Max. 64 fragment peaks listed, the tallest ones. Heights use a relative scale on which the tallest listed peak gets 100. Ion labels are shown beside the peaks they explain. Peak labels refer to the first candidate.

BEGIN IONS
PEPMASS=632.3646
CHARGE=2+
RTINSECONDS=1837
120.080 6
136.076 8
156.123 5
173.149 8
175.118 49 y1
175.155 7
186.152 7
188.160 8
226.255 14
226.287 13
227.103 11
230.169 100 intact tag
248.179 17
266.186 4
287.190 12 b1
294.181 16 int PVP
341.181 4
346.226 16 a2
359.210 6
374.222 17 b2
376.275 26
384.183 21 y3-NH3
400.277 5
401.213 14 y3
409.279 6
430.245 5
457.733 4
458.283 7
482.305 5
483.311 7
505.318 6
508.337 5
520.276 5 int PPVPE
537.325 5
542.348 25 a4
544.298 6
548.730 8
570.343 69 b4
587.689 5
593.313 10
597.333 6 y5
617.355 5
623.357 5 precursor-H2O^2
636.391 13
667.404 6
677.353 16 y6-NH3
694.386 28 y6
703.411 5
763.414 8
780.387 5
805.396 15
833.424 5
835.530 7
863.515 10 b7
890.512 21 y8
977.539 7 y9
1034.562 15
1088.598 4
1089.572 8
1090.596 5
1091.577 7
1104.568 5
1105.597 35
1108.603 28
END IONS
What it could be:
1. (+229.16)-GSPVPPVPER, 99%
Elemental formula: C54[13C]4H95N14[15N]O16; Calculated monoisotopic mass: 1262.7186 Da; Precursor mass error: -3.1 ppm; Matched intensity: 52%; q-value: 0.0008; Protein's organism: Homo sapiens; Precursor neutral mass: 1262.715 Da

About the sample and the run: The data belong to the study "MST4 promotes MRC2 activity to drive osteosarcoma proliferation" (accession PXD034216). Sample origin: Homo sapiens. Sample details: strain: SaOS-2; material: osteosarcoma cells; tmt mix: MST4 overexpression and empty vector control, three replicates each. Peptides were produced with trypsin as the protease. Instrument: Orbitrap Fusion (fragmentation by HCD).